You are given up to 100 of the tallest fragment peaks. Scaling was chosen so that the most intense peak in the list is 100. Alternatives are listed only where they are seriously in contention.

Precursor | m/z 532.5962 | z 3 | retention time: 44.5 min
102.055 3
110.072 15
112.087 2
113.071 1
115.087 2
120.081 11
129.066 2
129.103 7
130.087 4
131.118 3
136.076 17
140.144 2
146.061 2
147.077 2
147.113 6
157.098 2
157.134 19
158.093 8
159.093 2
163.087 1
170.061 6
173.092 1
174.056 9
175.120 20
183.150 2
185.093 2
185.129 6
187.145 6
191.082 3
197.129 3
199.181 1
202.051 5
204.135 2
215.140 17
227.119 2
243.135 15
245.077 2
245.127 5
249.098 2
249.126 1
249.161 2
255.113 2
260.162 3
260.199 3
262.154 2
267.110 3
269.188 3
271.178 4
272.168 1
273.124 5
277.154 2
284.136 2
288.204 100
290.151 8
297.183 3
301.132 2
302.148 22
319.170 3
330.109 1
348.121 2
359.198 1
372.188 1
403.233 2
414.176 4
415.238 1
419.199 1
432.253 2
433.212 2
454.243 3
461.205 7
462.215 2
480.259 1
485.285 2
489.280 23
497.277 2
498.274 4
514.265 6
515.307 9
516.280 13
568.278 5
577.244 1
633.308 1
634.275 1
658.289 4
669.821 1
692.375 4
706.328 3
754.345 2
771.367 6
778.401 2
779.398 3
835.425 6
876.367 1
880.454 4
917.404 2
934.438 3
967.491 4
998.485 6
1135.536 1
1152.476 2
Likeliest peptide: ALFEHYGPYEELK
Probability correct: 99%
Elemental formula: C76H106N16O22; Matched intensity: 21%; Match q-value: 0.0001; From protein: Peroxisomal hydratase-dehydrogenase-epimerase (FOX2, Q02207); Protein positions: 836-848
Peak identities:
102.055	immonium E
110.072	immonium H
120.081	immonium F
129.103	y1-H2O
130.087	y1-NH3
136.076	immonium Y
147.113	y1
157.134	a2
185.129	b2
260.199	y2
568.278	y9²⁺
706.328	y11²⁺
778.401	y6
835.425	y7
998.485	y8
1135.536	y9

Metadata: Species: Saccharomyces cerevisiae. Sample conditions: material: mitochondria; method: Orbitrap Exploris 480, DDA positive mode. Proteolytic enzyme: trypsin.